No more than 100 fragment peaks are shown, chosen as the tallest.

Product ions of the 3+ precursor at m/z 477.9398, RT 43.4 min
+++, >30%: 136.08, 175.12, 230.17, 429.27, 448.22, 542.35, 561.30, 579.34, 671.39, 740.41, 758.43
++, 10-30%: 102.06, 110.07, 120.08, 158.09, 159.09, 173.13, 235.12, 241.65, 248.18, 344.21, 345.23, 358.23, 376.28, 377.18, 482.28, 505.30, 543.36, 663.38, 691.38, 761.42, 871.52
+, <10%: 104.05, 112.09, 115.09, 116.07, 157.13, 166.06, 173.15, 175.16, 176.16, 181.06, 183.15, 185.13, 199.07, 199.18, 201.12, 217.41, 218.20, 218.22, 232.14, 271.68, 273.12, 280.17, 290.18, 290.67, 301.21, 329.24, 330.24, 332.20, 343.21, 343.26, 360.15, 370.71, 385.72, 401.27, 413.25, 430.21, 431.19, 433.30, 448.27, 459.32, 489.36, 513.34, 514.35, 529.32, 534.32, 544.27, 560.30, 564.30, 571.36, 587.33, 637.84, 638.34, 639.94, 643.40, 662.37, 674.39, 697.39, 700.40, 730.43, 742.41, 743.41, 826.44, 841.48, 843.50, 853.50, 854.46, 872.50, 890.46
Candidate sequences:
1. (+229.16)-QALESILASDR, secure
Modified residues: a TMT 6/10/11-plex tag on the N-terminus | Molecular formula: C58[13C]4H107N16[15N]O21 | Theoretical neutral mass: 1430.7932 Da | Precursor mass error: +3.0 ppm | Bonds covered: 9 of 10 | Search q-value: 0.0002 | Observed mass: 1430.798 Da | Residues the ladder does not order: S9-D10
Matched peaks: y1 at 175.12 | y3 at 377.18 | y4 at 448.22 | y5 at 561.30 | y6 at 674.39 | y7 at 761.42 | y8 at 890.46 | b1 at 358.23 | b2 at 429.27 | b3 at 542.35 | b4 at 671.39 | b5 at 758.43 | b6 at 871.52 | y1-NH3 at 158.09 | y2-NH3 at 273.12 | y3-NH3 at 360.15 | y4-H2O at 430.21 | y4-NH3 at 431.19 | y5-NH3 at 544.27 | y7-H2O at 743.41 | b5-H2O at 740.41 | b6-H2O at 853.50 | a2 at 401.27 | a3 at 514.35 | a4 at 643.40 | a5 at 730.43 | int AL-CO at 157.13 | int SI-CO at 173.13 | int AL at 185.13 | int SI at 201.12 | Imm-E at 102.06 | Imm-R-NH3 at 112.09 | tag ion at 230.17
Further peaks fit a co-eluting peptide: (+229.16)-AFGWYPHLGR (3+, m/z 478.26): y2 at 232.14 | y3 at 345.23 | b2 at 448.27 | y4 at 482.28 | b3 at 505.30 | y5 at 579.34 | b4 at 691.38

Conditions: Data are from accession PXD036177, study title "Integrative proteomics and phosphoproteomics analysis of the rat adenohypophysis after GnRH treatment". This sample is of Rattus norvegicus origin. Sample details: material: adenohypophysis; multiplexed conditions: negative control and GnRH (gonadorelin) treated. The proteins were cleaved with trypsin. Data were collected with HCD fragmentation on Q Exactive HF.